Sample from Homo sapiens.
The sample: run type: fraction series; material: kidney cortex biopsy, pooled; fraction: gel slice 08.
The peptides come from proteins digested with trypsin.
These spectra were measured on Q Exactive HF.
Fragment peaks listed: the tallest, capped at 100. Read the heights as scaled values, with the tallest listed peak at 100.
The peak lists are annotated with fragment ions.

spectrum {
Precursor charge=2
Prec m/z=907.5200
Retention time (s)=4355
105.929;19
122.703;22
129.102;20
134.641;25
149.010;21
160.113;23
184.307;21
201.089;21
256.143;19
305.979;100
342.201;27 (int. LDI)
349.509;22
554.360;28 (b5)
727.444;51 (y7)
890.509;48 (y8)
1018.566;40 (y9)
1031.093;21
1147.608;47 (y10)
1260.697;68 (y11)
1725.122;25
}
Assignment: VLDILLEQYPALITGR
Reliability: fairly confident, 90%
Close rivals: none close
Chemical formula: C84H140N20O24
Cleavages seen: 5 of 15
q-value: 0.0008
Protein match: Testis-expressed protein 10 (TEX10, Q9NXF1)
Location: 163-178
Organism: Homo sapiens